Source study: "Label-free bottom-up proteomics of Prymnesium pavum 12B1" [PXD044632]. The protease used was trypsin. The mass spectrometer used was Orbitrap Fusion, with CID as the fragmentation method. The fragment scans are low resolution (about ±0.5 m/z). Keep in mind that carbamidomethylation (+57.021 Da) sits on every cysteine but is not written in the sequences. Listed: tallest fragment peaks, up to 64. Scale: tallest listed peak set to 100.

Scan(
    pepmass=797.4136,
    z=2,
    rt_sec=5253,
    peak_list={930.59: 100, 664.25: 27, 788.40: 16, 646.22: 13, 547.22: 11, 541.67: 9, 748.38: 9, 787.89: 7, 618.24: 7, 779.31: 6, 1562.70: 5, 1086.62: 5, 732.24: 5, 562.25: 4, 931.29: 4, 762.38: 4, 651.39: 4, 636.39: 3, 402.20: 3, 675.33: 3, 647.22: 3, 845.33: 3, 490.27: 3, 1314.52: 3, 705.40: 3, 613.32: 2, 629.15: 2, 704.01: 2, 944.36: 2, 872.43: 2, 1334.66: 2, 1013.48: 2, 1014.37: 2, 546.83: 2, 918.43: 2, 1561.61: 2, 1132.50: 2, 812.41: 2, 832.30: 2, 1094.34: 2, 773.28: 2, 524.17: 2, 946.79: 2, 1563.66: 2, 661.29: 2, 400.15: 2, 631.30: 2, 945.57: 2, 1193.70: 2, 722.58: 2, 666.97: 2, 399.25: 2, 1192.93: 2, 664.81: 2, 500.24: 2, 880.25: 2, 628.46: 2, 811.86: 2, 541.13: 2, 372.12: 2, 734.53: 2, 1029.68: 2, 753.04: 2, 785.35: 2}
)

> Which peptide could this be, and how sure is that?
EYSQGVPAGFQGIIK
Assignment confidence: near certain, 99%

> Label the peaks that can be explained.
705.40 is y(6), 762.38 is y(7), 930.59 is y(9), 1086.62 is y(11), 651.39 is y(13) 2+, 664.25 is b(6), 832.30 is b(8), 1334.66 is b(13), 490.27 is b(4)-H2O, 547.22 is b(5)-H2O, 646.22 is b(6)-H2O, 872.43 is b(9)-NH3, 636.39 is a(6), 788.40 is precursor-H2O 2+

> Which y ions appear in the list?
y6, y7, y9, y11 and y13.

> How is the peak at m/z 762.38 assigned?
The peak at m/z 762.38 is the ion y(7), which here means the last 7 residues (GFQGIIK), charge 1+.